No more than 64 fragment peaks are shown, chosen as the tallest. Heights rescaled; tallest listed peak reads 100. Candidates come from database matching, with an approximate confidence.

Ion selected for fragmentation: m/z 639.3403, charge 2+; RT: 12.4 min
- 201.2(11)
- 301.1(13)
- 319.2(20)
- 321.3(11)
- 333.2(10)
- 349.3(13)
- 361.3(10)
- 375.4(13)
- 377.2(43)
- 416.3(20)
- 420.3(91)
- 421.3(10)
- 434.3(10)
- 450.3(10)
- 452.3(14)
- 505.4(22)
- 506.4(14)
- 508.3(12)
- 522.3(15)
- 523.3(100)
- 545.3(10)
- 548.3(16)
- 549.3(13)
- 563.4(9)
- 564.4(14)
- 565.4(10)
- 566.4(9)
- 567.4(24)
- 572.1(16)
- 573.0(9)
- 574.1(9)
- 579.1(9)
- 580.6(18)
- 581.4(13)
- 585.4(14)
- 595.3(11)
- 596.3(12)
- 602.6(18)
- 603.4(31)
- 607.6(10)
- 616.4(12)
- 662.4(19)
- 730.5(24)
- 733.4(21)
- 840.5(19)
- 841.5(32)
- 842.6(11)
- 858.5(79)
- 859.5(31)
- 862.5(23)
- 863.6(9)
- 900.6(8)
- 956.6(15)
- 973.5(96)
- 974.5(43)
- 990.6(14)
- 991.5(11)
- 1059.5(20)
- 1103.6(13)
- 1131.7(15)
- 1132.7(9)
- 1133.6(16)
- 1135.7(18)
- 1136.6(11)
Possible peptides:
- (+304.21)-DQNAEQIR 99%
Elemental formula: C45[13C]7H88N17[15N]O19 | Calculated mass: 1276.6678 Da | Bond coverage: 7 of 7 | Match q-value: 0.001
Fragment annotation: 416.3 (y3), 545.3 (y4), 616.4 (y5), 730.5 (y6), 858.5 (y7), 420.3 (b1), 548.3 (b2), 662.4 (b3), 733.4 (b4), 862.5 (b5), 990.6 (b6), 1103.6 (b7), 841.5 (y7-NH3), 973.5 (b6-NH3), 421.3 (b1 M+1), 842.6 (y7-NH3 M+1), 859.5 (y7 M+1), 863.6 (b5 M+1), 974.5 (b6-NH3 M+1), 991.5 (b6 M+1)

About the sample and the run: Origin (species): Rattus rattus. Recorded for this sample: material: INS-1E insulinoma cells; strain: INS-1E. For digestion, trypsin was used. Fragmentation: CID; instrument: LTQ Orbitrap Velos. Expect fragment mass errors of up to 0.5 m/z.